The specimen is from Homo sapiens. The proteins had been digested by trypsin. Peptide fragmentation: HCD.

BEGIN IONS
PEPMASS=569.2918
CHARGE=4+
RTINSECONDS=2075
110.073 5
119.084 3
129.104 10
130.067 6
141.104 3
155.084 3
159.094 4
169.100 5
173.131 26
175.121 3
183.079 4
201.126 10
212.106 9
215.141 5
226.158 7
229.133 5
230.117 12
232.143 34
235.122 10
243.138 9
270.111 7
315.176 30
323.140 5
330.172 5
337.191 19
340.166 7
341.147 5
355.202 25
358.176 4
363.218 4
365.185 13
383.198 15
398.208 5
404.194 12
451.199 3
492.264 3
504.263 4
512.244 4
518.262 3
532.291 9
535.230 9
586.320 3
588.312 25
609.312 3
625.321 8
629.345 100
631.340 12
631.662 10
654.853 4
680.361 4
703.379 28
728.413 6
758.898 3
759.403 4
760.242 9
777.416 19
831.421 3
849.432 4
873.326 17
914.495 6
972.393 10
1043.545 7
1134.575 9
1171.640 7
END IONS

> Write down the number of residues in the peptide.
21 amino acid residues.

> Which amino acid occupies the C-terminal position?
R, arginine.

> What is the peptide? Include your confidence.
[Gln->pyro-Glu]-QASLEGATQPHKEWVPKGDGR (confident)

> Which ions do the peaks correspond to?
y6 629.35, y2 232.14, y6++ 315.18, y12++ 703.38, int(SL-CO) 173.13, a4 355.20, y16+++ 588.31, int(PHKEWV) 777.42, b4 383.20, b4-H2O 365.19, y4 404.19, int(TQ) 230.12, int(SL) 201.13, int(PH) 235.12, int(LE) 243.14, int(TQ-H2O) 212.11, y5 532.29, y9 1043.55, int(PK) 226.16, b3 270.11, y10 1171.64, y7 728.41, y8 914.50, int(SLE) 330.17, int(ATQP) 398.21, int(LE-CO) 215.14, Imm-H 110.07, int(GATQ) 358.18, int(PHK) 363.22, y11++ 654.85, Imm-W 159.09, b2 183.08, y13-NH3++ iso1 759.40, b5 512.24, int(PHKE) 492.26, y13-NH3++ 758.90, y1 175.12, y10++ 586.32, a2 155.08